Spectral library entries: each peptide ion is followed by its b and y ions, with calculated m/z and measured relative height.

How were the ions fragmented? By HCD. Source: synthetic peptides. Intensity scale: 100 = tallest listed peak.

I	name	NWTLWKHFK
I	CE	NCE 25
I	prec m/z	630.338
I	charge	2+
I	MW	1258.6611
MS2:
147.1128=32 "y1"
294.1812=29 "y2"
301.1295=37 "b2"
402.1772=22 "b3"
431.2401=37 "y3"
480.2767=11 "y7^2"
483.7509=8 "b7^2"
559.3351=22 "y4"
573.3163=21 "y8^2"
701.3406=10 "b5"
745.4144=34 "y5"
858.4985=19 "y6"
959.5461=100 "y7"
1113.5629=16 "b8"
$$$$

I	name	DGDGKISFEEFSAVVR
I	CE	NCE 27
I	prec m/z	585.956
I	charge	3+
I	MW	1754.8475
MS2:
173.0557=10 "b2"
175.1190=8 "y1"
266.1661=5 "y5^2"
274.1874=13 "y2"
288.0826=8 "b3"
339.7003=14 "y6^2"
345.1041=1 "b4"
373.2558=27 "y3"
410.6954=1 "b8^2"
444.2929=45 "y4"
473.1991=6 "b5"
475.2167=7 "b9^2"
531.3250=100 "y5"
539.7380=11 "b10^2"
586.2831=13 "b6"
613.2722=2 "b11^2"
656.7882=3 "b12^2"
673.3151=12 "b7"
678.3933=54 "y6"
706.3826=1 "y12^2"
734.8934=9 "y13^2"
792.4069=9 "y14^2"
807.4359=28 "y7"
820.3835=16 "b8"
820.9175=1 "y15^2"
936.4785=7 "y8"
949.4261=20 "b9"
1078.4688=34 "b10"
1170.5790=2 "y10"
1225.5371=2 "b11"
$$$$

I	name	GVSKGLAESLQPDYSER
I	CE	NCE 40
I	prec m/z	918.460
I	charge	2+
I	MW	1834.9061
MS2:
157.0972=16 "b2"
175.1190=47 "y1"
244.1292=6 "b3"
304.1616=7 "y2"
372.2242=3 "b4"
391.1936=11 "y3"
429.2456=15 "b5"
542.3297=4 "b6"
554.2569=100 "y4"
613.3668=2 "b7"
669.2839=5 "y5"
766.3366=37 "y6"
894.3952=8 "y7"
1007.4792=9 "y8"
1094.5112=22 "y9"
1223.5538=15 "y10"
1294.5909=25 "y11"
1407.6750=8 "y12"
1464.6965=24 "y13"
1592.7915=1 "y14"
1679.8235=1 "y15"
$$$$

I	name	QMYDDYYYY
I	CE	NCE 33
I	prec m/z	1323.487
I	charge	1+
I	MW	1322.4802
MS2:
260.1064=100 "b2"
345.1445=43 "y2"
423.1697=83 "b3"
538.1966=52 "b4"
653.2236=80 "b5"
816.2869=58 "b6"
979.3502=18 "b7"
$$$$

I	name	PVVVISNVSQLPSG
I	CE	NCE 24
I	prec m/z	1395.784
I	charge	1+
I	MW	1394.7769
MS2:
395.2653=3 "b4"
508.3493=6 "b5"
595.3813=2 "b6"
709.4243=4 "b7"
801.4101=1 "y8"
808.4927=23 "b8"
888.4421=2 "y9"
895.5247=5 "b9"
1001.5262=1 "y10"
1023.5833=22 "b10"
1136.6674=100 "b11"
1233.7201=1 "b12"
1320.7522=1 "b13"
$$$$

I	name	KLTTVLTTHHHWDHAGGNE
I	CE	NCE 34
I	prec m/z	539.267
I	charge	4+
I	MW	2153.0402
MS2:
148.0604=100 "y1"
242.1863=18 "b2"
262.1034=4 "y2"
343.2340=7 "b3"
444.2816=18 "b4"
447.1834=2 "y5"
543.3501=31 "b5"
566.8273=4 "b10^2"
569.9620=11 "b14^3"
584.2423=4 "y6"
593.6411=5 "b15^3"
612.6482=5 "b16^3"
631.6553=7 "b17^3"
635.3568=7 "b11^2"
648.7663=2 "y11^2"
656.4341=7 "b6"
669.6696=7 "b18^3"
699.2693=4 "y7"
749.8140=7 "y13^2"
785.9099=5 "b13^2"
806.3560=5 "y14^2"
854.4393=4 "b14^2"
995.5884=4 "b9"
$$$$

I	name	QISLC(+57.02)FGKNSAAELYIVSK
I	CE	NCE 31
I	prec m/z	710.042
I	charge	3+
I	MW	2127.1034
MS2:
147.1128=34 "y1"
234.1448=100 "y2"
242.1499=39 "b2"
329.1819=13 "b3"
333.2133=66 "y3"
426.2473=6 "y7^2"
442.2660=9 "b4"
446.2973=44 "y4"
568.2819=2 "b10^2"
602.2966=6 "b5"
603.8004=4 "b11^2"
609.3607=59 "y5"
661.8694=9 "y12^2"
690.3801=21 "y13^2"
703.8403=5 "b13^2"
722.4447=48 "y6"
749.3651=7 "b6"
760.3823=8 "b14^2"
763.9143=31 "y14^2"
806.3865=11 "b7"
841.9140=4 "b15^2"
843.9296=45 "y15^2"
851.4873=47 "y7"
900.4717=13 "y16^2"
922.5244=73 "y8"
934.4815=12 "b8"
943.9877=84 "y17^2"
993.5615=29 "y9"
1000.5297=11 "y18^2"
1080.5935=22 "y10"
1194.6365=33 "y11"
1322.7314=4 "y12"
1379.7529=9 "y13"
$$$$

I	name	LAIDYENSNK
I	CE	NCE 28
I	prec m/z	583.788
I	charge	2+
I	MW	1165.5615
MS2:
147.1128=2 "y1"
185.1284=67 "b2"
261.1557=5 "y2"
298.2125=6 "b3"
348.1878=8 "y3"
377.6719=2 "y6^2"
413.2395=7 "b4"
462.2307=15 "y4"
491.7274=14 "y8^2"
591.2733=19 "y5"
754.3366=50 "y6"
869.3635=100 "y7"
982.4476=75 "y8"
1053.4847=31 "y9"
$$$$

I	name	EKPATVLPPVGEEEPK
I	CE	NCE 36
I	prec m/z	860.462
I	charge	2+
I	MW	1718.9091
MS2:
147.1128=2 "y1"
244.1656=14 "y2"
258.1448=8 "b2"
355.1976=4 "b3"
426.2347=2 "b4"
491.2480=6 "y9^2"
502.2508=3 "y4"
626.3508=2 "b6"
688.3148=7 "y6"
787.3832=2 "y7"
884.4360=14 "y8"
981.4888=100 "y9"
1094.5729=15 "y10"
1193.6412=3 "y11"
1294.6890=4 "y12"
1365.7261=2 "y13"
1462.7788=2 "y14"
$$$$

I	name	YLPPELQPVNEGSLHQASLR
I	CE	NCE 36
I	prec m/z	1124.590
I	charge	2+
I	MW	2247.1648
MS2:
175.1190=12 "y1"
277.1547=11 "b2"
288.2030=3 "y2"
375.2350=8 "y3"
446.2722=9 "y4"
574.3307=9 "y5"
704.3706=7 "y13^2"
711.3896=15 "y6"
824.4737=4 "y7"
841.4454=4 "b7"
911.5057=4 "y8"
938.4982=4 "b8"
968.5272=24 "y9"
986.5160=32 "y18^2"
1097.5698=11 "y10"
1211.6127=18 "y11"
1310.6812=7 "y12"
1407.7339=100 "y13"
1535.7925=15 "y14"
1648.8766=7 "y15"
1874.9719=6 "y17"
$$$$